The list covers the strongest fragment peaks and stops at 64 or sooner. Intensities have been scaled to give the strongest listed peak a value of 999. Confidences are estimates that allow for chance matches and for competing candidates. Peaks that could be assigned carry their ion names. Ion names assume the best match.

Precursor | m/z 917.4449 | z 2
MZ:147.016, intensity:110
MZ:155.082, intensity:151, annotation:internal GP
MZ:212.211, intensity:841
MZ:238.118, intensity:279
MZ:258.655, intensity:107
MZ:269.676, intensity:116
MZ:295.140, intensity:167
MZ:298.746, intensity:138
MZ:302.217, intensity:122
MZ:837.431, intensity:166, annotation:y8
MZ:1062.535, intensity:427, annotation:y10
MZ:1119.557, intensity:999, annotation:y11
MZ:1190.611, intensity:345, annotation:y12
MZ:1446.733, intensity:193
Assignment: ETTGPGTAGPQSNTTSSLK
Match probability: 0.60
Observed mass: 1832.875 Da

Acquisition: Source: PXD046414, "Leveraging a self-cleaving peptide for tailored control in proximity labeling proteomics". Sample species: Homo sapiens. The protein sample was treated with trypsin for digestion. The data come from Q Exactive HF. Peaks come from MaxQuant's processed lists, in which most multiply charged fragments are given as 1+.